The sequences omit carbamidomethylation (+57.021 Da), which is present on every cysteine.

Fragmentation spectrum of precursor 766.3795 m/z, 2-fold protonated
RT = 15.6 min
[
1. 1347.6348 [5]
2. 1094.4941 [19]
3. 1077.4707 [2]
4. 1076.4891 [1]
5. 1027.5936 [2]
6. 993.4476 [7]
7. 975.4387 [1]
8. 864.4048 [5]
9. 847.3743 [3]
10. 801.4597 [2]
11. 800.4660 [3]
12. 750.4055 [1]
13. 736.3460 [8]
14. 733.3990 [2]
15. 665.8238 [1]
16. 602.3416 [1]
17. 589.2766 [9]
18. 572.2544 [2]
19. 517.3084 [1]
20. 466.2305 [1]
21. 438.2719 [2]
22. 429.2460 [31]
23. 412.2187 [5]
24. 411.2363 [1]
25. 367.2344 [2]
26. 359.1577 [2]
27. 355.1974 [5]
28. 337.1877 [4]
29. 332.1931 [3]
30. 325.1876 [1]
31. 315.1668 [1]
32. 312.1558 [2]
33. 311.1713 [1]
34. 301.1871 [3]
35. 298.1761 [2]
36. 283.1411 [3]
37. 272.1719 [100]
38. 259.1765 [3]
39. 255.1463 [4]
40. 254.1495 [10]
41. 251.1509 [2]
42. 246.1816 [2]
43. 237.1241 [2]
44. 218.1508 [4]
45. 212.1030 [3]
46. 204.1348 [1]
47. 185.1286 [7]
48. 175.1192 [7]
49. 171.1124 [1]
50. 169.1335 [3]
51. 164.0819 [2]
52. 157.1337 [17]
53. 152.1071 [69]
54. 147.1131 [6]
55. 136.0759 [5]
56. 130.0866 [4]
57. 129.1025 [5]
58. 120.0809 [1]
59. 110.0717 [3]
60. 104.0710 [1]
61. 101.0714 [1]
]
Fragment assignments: y1 +K at 147.1131, y2 +A at 218.1508, y3 +N at 332.1931, y4 +P at 429.2460, y5 +C at 589.2766, y6 +F at 736.3460, y7 +Q at 864.4048, y8 +E at 993.4476, y9 +T at 1094.4941, y11 +GK[Crotonyl] at 1347.6348, b2 +AI at 185.1286, b4 +GK[Crotonyl] at 438.2719, y1-H2O at 129.1025, y1-NH3 at 130.0866, y3-NH3 at 315.1668, y4-H2O at 411.2363, y4-NH3 at 412.2187, y5-NH3 at 572.2544, y7-NH3 at 847.3743, y8-H2O at 975.4387, y9-H2O at 1076.4891, y9-NH3 at 1077.4707, a2 at 157.1337, internal-PNA at 283.1411, internal-GK[Crotonyl]T-H2O at 337.1877, internal-GK[Crotonyl]T at 355.1974, internal-TEQ at 359.1577, internal-IGK[Crotonyl] at 367.2344, imm Q at 101.0714, imm F at 120.0809
Top hit: AIGK[Crotonyl]TEQFCPNAK
Confidence: firm
Share of listed intensity explained: 41%
Backbone bonds with an ion: 10 of 12
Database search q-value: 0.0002
Protein's organism: Escherichia coli
Residues the ladder does not order: A1-I2, G3-K4

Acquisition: The sample material stems from Escherichia coli. Conditions of this sample: material: whole-cell protein; genotype: wild type; extract: crotonyl-lysine peptide enrichment. The digesting enzyme was trypsin. The spectra come from Q Exactive, and fragmentation was by HCD.